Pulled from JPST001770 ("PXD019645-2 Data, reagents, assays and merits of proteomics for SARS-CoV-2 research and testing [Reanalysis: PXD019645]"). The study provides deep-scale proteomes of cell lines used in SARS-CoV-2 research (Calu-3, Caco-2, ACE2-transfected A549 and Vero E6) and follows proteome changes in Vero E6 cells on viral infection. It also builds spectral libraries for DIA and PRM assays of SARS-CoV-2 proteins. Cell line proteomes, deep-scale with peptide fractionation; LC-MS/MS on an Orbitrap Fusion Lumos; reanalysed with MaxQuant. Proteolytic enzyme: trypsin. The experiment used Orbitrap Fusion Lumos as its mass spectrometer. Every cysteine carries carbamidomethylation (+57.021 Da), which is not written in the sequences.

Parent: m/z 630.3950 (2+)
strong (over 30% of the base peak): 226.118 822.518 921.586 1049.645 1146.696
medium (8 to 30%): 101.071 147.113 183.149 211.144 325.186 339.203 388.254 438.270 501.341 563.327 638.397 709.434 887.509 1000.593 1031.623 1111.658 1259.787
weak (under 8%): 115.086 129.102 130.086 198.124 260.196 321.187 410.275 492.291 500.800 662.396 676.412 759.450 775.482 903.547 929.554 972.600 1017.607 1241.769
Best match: LPQVLAHLGALK
Assignment confidence: confident, 99%
Could also be: none close
Chemical formula: C59H102N16O14
Theoretical neutral mass: 1258.7761 Da
Error: -0.6 ppm
Backbone bonds with an ion: 11 of 11
Observed mass: 1258.775 Da
Residues whose order the peaks leave open: none
Identified fragments:
ion	m/z
y11	1146.696
y9	921.586
y8	822.518
int. PQ	226.118
y10	1049.645
y7	709.434
parent	1259.787
int. PQV	325.186
y6	638.397
b4	438.270
a2	183.149
y5	501.341
y4	388.254
b10	1000.593
y1	147.113
b3	339.203
b2	211.144
Q immonium	101.071
a4	410.275
y1-H2O	129.102
b9	929.554
b7	759.450
int. PQ-CO	198.124
y2	260.196
y1-NH3	130.086
a10	972.600
b10++	500.800
b10-NH3++	492.291